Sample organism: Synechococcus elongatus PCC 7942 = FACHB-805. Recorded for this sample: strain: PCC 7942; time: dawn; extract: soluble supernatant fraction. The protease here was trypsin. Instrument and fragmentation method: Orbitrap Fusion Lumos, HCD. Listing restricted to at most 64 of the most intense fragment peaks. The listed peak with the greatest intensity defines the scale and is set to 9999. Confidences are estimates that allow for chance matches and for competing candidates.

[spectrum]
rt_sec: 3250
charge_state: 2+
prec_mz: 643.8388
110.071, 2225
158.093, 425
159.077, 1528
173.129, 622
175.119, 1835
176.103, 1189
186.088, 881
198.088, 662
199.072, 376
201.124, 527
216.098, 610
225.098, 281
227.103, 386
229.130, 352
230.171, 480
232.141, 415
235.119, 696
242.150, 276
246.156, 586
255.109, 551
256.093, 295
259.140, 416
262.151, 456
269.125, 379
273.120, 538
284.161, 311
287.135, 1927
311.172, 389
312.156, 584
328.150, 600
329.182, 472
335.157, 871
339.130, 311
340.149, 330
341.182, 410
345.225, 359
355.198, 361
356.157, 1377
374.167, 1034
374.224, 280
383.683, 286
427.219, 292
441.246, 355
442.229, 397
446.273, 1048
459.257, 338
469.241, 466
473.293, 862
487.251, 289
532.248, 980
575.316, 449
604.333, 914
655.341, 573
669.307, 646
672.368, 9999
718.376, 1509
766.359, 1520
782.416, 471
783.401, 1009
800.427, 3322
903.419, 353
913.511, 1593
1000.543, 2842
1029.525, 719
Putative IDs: {"TGQSLQPETVAR": "99%"}
Mods: none
Chemical formula: C53H91N17O20
Monoisotopic mass: 1285.6626 Da
Mass error: +0.3 ppm
Bonds covered: 10 of 11
Protein match: 4-hydroxy-tetrahydrodipicolinate synthase (dapA, Q31M42)
Position in protein: 145-156
Taxon: Synechococcus elongatus
Measured neutral mass: 1285.663 Da
Stretches of unproven order: T1-G2
Assignments: 672.368 y6; 800.427 y7; 1000.543 y9; 287.135 b3; 175.119 y1; 913.511 y8; 159.077 b2; 356.157 b4-H2O; 446.273 y4; 374.167 b4; 783.401 y7-NH3; 186.088 int GQ; 198.088 int QS-H2O; 173.129 int SL-CO; 216.098 int QS; 328.150 int PET; 246.156 y2; 655.341 y6-NH3; 255.109 int GQS-H2O; 273.120 int GQS; 201.124 int SL; 329.182 int QSL; 782.416 y7-H2O; 469.241 b5-H2O; 575.316 y5; 158.093 y1-NH3; 259.140 a3; 311.172 int QSL-H2O; 227.103 int PE; 269.125 b3-H2O; 345.225 y3; 229.130 y2-NH3; 459.257 a5; 427.219 int PETV; 487.251 b5; 242.150 int LQ